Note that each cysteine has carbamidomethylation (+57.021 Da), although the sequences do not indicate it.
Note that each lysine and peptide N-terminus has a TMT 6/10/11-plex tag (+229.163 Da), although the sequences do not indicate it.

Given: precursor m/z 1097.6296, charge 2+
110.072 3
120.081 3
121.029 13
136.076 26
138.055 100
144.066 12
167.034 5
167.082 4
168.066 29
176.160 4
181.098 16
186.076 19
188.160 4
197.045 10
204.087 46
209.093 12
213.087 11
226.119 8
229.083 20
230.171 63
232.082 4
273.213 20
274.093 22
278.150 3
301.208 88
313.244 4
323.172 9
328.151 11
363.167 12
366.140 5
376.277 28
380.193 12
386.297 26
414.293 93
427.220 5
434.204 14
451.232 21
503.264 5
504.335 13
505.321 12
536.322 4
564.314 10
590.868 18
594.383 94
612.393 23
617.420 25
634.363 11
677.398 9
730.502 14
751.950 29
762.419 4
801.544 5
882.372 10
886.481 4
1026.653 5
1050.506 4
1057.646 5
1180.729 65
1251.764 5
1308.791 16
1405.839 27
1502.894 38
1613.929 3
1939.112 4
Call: ALPT(+79.97)PPGAPGPQAILQK (confident, 99%)
Modified residues: phosphorylation on T4
Elemental formula: C92[13C]8H167N22[15N]2O28P
Precursor mass error: +5.4 ppm
Bonds covered: 13 of 16
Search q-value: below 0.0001
Protein match: WAS/WASL-interacting protein family member 3 (Wipf3, P0C7L0)
Species: Mus musculus
Residues whose order the peaks leave open: P3-T4, P9-G10, P11-Q12
Explained peaks: 376.277 y1 | 504.335 y2 | 617.420 y3 | 730.502 y4 | 801.544 y5 | 1026.653 y7 | 1180.729 y9 | 590.868 y9++ | 1251.764 y10 | 1308.791 y11 | 1405.839 y12 | 1502.894 y13 | 751.950 y13++ | 301.208 b1 | 414.293 b2 | 594.383 b4-H3PO4 | 273.213 a1 | 386.297 a2 | 226.119 int PQ | 323.172 int PPGA | 380.193 int PGPQ | 451.232 int PGPQA | 564.314 int PGPQAI | 230.171 tag ion

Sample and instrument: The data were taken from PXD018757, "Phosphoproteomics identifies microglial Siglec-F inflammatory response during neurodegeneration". The sample comes from Mus musculus. Enzyme used for proteolysis: trypsin. Fragmentation type: HCD.